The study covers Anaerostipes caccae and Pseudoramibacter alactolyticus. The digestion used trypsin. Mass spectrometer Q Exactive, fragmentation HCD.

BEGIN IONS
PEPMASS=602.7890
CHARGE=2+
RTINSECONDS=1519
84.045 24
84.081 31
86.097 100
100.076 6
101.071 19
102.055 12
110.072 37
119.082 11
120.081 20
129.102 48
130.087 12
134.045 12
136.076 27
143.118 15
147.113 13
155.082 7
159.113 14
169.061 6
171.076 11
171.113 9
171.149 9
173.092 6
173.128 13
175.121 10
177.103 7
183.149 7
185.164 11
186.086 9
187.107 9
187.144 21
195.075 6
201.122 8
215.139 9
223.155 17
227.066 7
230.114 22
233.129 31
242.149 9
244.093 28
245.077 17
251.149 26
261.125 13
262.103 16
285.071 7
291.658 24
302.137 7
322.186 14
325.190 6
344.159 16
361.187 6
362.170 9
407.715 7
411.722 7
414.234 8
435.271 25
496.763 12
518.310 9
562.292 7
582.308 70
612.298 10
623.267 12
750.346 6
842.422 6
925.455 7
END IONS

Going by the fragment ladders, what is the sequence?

The precursor at m/z 602.7890, charge 2+, has a neutral mass of 1203.563 Da.

y series, reading in from the C-terminus, initial value water plus a proton (19.018):
y1 134.045: +115.027 = D
y2 262.103: +128.058 = Q
y? 623.267: +361.164 = a gap, not read here
Remaining mass between the last y ion and MH+: 581.30 = a gap, not read here

Here is the b series, read from the N-terminus and starting from a proton (1.007):
b2 251.149: +250.142 = a gap that fits H + L/I (order open)
b3 322.186: +71.037 = A
b4 435.271: +113.085 = L/I
b5 582.308: +147.037 = M(+15.99)
b7 842.422: +260.114 = a gap that fits L/I + M(+15.99), or P + Y (order open)
The last b ion falls 344.14 short of MH+ minus water, which corresponds to a gap, not read here

Joining the ladders at b 842.422 and y 262.103: 101.05 = T

Putting the steps together: [250.142]ALM[+15.9949][260.114]TQD. This is not a full sequence. L = Leu or Ile.

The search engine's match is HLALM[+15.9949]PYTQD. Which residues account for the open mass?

- HL: calculated 250.143, observed 250.142
- PY: calculated 260.116, observed 260.114
Its calculated mass is 1203.559 Da, and the precursor gives 1203.563.

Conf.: 0.99
Annotation: 84.045 immonium Q-NH3; 86.097 immonium L/I; 101.071 immonium Q; 110.072 immonium H; 134.045 y1; 136.076 immonium Y; 223.155 a2; 230.114 TQ internal; 244.093 y2-H2O; 245.077 y2-NH3; 251.149 b2; 261.125 LM[+15.9949] internal; 262.103 y2; 291.658 b5^2; 322.186 b3; 344.159 PYT-H2O internal; 362.170 PYT internal; 435.271 b4; 518.310 b5-CH4SO; 582.308 b5; 623.267 y5; 842.422 b7; 925.455 b8-H2O